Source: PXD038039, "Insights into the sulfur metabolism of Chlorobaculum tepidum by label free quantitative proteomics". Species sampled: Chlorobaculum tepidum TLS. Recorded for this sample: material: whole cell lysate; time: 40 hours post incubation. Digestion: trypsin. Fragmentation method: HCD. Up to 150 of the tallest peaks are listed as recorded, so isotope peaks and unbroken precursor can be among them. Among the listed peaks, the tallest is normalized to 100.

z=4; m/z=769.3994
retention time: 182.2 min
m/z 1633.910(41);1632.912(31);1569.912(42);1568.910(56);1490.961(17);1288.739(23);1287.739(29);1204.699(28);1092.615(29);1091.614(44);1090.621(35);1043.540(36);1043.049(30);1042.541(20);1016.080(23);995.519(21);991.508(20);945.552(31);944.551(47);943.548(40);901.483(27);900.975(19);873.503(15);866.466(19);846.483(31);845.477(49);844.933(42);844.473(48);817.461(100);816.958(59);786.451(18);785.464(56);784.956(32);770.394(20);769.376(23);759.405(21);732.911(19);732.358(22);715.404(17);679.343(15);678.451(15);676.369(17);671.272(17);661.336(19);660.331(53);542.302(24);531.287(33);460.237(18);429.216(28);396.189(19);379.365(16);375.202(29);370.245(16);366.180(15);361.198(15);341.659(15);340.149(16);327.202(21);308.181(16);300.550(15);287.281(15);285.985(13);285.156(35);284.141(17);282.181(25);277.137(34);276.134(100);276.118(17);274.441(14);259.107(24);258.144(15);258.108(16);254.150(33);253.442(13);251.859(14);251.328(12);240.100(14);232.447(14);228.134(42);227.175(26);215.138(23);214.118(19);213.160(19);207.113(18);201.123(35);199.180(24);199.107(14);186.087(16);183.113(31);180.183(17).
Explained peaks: 531.287 -> y4, 660.331 -> y5 +E, 759.405 -> y6 +V, 900.975 -> y16^2, 1042.541 -> y18^2 +PW, 201.123 -> b2 +LS, 715.404 -> b7, 991.508 -> b9 +FE, 183.113 -> b2-H2O, 254.150 -> b3-H2O, 661.336 -> y5 M+1, 901.483 -> y16^2 M+1, 1043.049 -> y18^2 M+1
Peptide candidates:
1. LSAIDKSFEPWLEELRGATATVEELNR: 90%
Modified residues: none
Molecular formula: C136H216N36O45
Error: -1.1 ppm
Share of listed intensity explained: 15%
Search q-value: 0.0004
Source protein: DNA repair protein RecN (recN, Q8KC12)
Protein positions: 255-281
Precursor neutral mass: 3073.568 Da
Apparently also in the isolation window: FQVQGIPALM[Oxidation]LFVGGQLKWR (3+, m/z 768.76): 276.134 -> b2, 361.198 -> y2, 375.202 -> b3, 844.473 -> y7, 943.548 -> y8, 1090.621 -> y9